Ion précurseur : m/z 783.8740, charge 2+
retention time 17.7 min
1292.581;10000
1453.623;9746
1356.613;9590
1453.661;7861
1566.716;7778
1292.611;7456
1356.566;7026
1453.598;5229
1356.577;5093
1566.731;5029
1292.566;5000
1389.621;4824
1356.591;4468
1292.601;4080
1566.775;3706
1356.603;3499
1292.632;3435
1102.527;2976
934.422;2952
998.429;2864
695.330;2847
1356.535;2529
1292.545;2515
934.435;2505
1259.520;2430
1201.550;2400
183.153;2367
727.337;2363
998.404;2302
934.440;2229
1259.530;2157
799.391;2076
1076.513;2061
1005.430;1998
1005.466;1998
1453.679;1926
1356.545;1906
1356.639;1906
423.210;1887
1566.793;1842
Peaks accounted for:
998.429 y8
1259.530 y10 +NF
1356.591 y11 +P
1453.623 y12 +P
727.337 y12++
934.422 y8-CH4SO
1292.601 y11-CH4SO
695.330 y12-CH4SO++
1566.731 precursor
Suggested sequence: LPPNFPYRDDVM[+15.9949]S
Chance of being right: 90%
Other possibilities: nothing close
Elemental formula: C70H103N17O22S | Calculated mass: 1565.7184 Da | Precursor error: +9.6 ppm | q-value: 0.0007 | Protein: Lysosomal-associated transmembrane protein 4B (LAPTM4B, Q86VI4) | Location: 227-239 | Taxon: Homo sapiens

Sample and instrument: The sample is from Homo sapiens. Sample details: run type: fraction series; strain: IHW09084; material: HLA-homozygous B lymphoblastoid cells; medium: RPMI with 15% fetal bovine serum and sodium pyruvate; extract: HLA-DQ-bound peptides (SPVL3 antibody affinity eluate); fraction: RP-HPLC fraction 21. The workflow contained no protease digestion step. Spectrometer: TripleTOF 5600.